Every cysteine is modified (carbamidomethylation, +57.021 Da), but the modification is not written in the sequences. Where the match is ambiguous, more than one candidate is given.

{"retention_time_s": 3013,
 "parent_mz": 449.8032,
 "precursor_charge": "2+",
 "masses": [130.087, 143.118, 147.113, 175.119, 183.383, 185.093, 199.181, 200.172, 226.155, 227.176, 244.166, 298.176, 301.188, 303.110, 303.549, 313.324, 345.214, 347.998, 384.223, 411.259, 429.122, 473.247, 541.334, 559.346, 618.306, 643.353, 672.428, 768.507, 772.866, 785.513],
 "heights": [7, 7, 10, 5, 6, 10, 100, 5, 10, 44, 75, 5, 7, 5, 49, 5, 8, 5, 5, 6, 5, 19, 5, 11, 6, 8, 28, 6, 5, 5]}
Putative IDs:
* LLLITTPK (prob. 99%)
PTMs: none
Calculated monoisotopic mass: 897.5899 Da
Mass error: +2.2 ppm
Intensity explained: 64%
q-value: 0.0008
Organism: Equus caballus
Neutral mass: 897.592 Da
Order taken from the database: I4-T5
Annotation: 199.18: a2; 244.17: y2; 227.18: b2; 672.43: y6; 559.35: y5; 226.16: y2-H2O; 147.11: y1; 345.21: y3; 130.09: y1-NH3; 541.33: y5-H2O; 785.51: y7

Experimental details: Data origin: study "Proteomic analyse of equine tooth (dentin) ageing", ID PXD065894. Origin (species): Equus caballus. The sample: material: dentin. Proteins were cut into peptides with trypsin. The instrument in this experiment was Q Exactive HF.